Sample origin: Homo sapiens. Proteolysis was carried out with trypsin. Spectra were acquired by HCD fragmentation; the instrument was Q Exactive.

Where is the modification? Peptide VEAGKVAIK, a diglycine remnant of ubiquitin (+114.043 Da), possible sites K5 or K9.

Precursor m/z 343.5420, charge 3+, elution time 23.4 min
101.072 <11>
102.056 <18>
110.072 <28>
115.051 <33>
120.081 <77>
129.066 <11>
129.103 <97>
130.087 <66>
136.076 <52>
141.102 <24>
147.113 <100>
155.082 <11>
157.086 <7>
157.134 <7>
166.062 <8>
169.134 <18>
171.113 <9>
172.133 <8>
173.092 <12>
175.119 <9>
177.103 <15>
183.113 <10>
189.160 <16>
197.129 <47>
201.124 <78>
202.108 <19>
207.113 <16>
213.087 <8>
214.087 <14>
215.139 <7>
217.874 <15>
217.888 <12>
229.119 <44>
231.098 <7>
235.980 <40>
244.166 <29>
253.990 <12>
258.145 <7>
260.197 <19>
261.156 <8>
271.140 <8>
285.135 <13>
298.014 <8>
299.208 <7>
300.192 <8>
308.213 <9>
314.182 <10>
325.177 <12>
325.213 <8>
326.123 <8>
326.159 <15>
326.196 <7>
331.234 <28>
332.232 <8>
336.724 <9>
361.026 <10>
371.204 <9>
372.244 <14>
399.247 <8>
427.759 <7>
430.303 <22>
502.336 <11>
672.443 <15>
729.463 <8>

The site is K5, and the peptide is written VEAGK[GG]VAIK. Localization to K5 is in line with y1 at 147.113, y3 at 331.234 and y4 at 430.303; localization to K9 is not.

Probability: 99%
Assigned peaks: y1 = 147.11, y1-H2O = 129.10, a2 = 201.12, y1-NH3 = 130.09, b2 = 229.12, y3 = 331.23, y4 = 430.30, y2 = 260.20, imm E = 102.06, y5 = 672.44, int(AGK[GG]) = 371.20, y5++ = 336.72, y6 = 729.46